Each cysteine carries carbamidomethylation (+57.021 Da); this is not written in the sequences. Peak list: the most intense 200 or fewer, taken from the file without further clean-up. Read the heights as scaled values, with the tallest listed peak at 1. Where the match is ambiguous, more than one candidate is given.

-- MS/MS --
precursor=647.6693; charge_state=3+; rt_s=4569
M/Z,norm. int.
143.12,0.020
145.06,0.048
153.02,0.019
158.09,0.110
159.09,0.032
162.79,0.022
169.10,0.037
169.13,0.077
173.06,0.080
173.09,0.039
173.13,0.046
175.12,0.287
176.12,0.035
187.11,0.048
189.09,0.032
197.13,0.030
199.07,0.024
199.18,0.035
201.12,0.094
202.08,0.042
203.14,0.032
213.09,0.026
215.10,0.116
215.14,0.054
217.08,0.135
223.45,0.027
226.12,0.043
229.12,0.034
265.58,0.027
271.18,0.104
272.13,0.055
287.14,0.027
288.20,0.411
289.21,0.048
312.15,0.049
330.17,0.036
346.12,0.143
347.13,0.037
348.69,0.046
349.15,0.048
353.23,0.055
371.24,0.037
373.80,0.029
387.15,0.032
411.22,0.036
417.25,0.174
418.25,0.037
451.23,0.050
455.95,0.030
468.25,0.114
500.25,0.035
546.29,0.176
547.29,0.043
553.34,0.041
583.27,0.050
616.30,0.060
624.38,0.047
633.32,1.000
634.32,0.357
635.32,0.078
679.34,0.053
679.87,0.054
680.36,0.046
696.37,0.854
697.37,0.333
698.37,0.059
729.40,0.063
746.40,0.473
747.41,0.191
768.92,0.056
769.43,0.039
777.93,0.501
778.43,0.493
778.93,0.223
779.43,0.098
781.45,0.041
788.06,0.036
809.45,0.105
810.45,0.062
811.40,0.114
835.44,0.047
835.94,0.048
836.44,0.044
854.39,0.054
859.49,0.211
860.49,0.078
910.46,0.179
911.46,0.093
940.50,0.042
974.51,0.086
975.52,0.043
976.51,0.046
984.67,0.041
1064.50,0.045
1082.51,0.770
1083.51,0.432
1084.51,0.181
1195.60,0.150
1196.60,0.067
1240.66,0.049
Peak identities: 145.06 = a2, 158.09 = y1-17, 169.13 = int(PV-28), 173.06 = b2, 173.13 = int(IS-28), 175.12 = y1, 176.12 = y1 13C, 187.11 = int(DV-28), 189.09 = int(SE-28), 197.13 = int(PV), 199.07 = int(SE-18), 201.12 = int(IS), 213.09 = int(DP), 215.10 = int(DV), 217.08 = int(SE), 229.12 = int(DL), 271.18 = y2-17, 272.13 = b3, 288.20 = y2, 289.21 = y2 13C, 312.15 = int(VDP), 330.17 = int(ISE), 346.12 = int(SEE), 347.13 = int(SEE) 13C, 353.23 = int(PVR), 387.15 = b4, 411.22 = int(VDPV), 417.25 = y3, 468.25 = int(DPVR), 500.25 = int(RDLD), 546.29 = y4, 547.29 = y4 13C, 583.27 = b6, 616.30 = y5-17, 633.32 = y5, 634.32 = y5 13C, 635.32 = y5 13C2, 679.87 = y11(2+), 696.37 = int(PVRDLD), 697.37 = int(PVRDLD) 13C, 698.37 = int(PVRDLD) 13C2, 729.40 = y12(2+), 746.40 = y6, 747.41 = y6 13C, 768.92 = y13-18(2+), 769.43 = y13-18(2+) 13C, 777.93 = y13(2+), 778.43 = y13(2+) 13C, 778.93 = y13(2+) 13C2, 779.43 = y13(2+) 13C3, 835.44 = y14(2+), 835.94 = y14(2+) 13C, 836.44 = y14(2+) 13C2, 854.39 = b8, 859.49 = y7, 860.49 = y7 13C, 974.51 = y8, 975.52 = y8 13C, 1064.50 = b10-18, 1082.51 = b10, 1083.51 = b10 13C, 1084.51 = b10 13C2, 1195.60 = b11, 1196.60 = b11 13C
Best candidate: GDVDPVRDLDIISEELR [confident]
Modifications: none
Intensity explained: 85%
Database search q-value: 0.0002
Source protein: Obg-like ATPase 1 (MMYC01_206335, A0A175W112)
Residues: 136-152
Protein's organism: Madurella mycetomatis
Neutral mass: 1939.986 Da
Cleavage: one end was not made by the enzyme
Residues whose order the peaks leave open: G1-D2, R7-D8

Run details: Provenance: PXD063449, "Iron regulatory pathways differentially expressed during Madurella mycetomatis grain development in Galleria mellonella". This one is from Madurella mycetomatis. Sample details: strain: MM55; material: mycelia; treatment: iron limitation; time: 7 days; medium: iron-deplete yeast nitrogen base with glucose and glutamine, pH 6.5; extract: SDS lysate, FASP tryptic digest. The proteins underwent trypsin digestion. The fragmentation method was HCD, and the measurements were made on Q Exactive.